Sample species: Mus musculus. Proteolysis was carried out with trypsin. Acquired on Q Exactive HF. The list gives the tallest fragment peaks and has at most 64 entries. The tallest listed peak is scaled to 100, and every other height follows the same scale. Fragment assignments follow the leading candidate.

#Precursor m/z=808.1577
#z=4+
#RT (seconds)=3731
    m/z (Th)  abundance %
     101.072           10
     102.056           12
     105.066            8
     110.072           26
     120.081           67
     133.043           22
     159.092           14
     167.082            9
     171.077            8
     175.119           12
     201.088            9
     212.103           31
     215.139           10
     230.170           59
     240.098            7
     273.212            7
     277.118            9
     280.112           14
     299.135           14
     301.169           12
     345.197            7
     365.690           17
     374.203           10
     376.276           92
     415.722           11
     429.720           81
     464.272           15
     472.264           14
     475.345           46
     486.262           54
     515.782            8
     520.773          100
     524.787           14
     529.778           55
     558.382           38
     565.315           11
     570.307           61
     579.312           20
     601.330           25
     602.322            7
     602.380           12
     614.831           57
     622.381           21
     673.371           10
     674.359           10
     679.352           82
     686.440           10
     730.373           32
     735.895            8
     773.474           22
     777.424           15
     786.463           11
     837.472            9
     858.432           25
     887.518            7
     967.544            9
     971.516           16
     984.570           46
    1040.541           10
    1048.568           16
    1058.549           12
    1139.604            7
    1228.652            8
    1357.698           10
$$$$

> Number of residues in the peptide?
The peptide is 24 residues long.

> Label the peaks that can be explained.
b7-H2O 2+ at 520.773; y1 at 376.276; b10 2+ at 679.352; b5 2+ at 429.720; immonium F at 120.081; b8-H2O 2+ at 570.307; intact tag at 230.170; b9 2+ at 614.831; b7 2+ at 529.778; b6 2+ at 486.262; y2 at 475.345; y7-CH4SO at 984.570; y3-CH4SO at 558.382; b4 at 730.373; int(PN) at 212.103; immonium H at 110.072; b3 at 601.330; b5 at 858.432; y5-CH4SO at 773.474; immonium C(cam) at 133.043; y3 at 622.381; b8 2+ at 579.312; b4 2+ at 365.690; y7 at 1048.568; b6 at 971.516; b2 at 464.272; int(PNS) at 299.135; y7 2+ at 524.787; immonium E at 102.056; b7 at 1058.549; b3 2+ at 301.169; b10 at 1357.698; y4-CH4SO at 686.440; b7-H2O at 1040.541; immonium Q at 101.072; int(IT) at 215.139; y5 at 837.472; int(FE) at 277.118; int(AE) at 201.088; y7-H2O 2+ at 515.782; b11 2+ at 735.895; b9 at 1228.652; y6-CH4SO at 887.518; a1 at 273.212; b8-H2O at 1139.604

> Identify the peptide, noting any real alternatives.
[TMT6plex]-AYHEQLSVAEITSSC[Carbamidomethyl]FEPNSQM[Oxidation]VK[TMT6plex]
Confidence: secure
Could also be: none

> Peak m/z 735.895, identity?
The peak at m/z 735.895 belongs to b11 2+, i.e. the first 11 residues (AYHEQLSVAEI), charge 2+.

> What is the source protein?
Tubulin alpha-8 chain (Tuba8, Q9JJZ2), residues 281 to 304.